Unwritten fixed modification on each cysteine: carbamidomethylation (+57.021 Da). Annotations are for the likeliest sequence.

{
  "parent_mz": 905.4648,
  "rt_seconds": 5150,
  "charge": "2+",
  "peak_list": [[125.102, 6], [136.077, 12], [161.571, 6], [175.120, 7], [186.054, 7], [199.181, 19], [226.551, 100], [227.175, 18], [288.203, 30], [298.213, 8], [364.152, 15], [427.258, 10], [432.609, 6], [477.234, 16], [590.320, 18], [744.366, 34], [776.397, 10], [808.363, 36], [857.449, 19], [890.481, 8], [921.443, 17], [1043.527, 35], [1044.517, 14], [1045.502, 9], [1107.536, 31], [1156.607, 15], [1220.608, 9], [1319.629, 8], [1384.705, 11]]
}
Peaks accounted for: y8 at 808.363, y10-CH4SO at 1043.527, y8-CH4SO at 744.366, y10 at 1107.536, y2 at 288.203, a2 at 199.181, y9-CH4SO at 857.449, b2 at 227.175, b5 at 590.320, y9 at 921.443, IAEY internal at 477.234, AEY internal at 364.152, y11-CH4SO at 1156.607, imm(Y) at 136.077, b4 at 427.258, y11 at 1220.608, b3 at 298.213, y1 at 175.120
Assignment: IIAEYIWIGGSGM[+15.9949]DIR (near certain, 99%)
Mods: oxidation on M13
Molecular formula: C82H128N20O24S
Monoisotopic mass: 1808.9131 Da
Backbone bonds with an ion: 9 of 15

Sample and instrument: Sample details: material: tomb wall material. The protease here was trypsin. Setup: Orbitrap Exploris 480, HCD.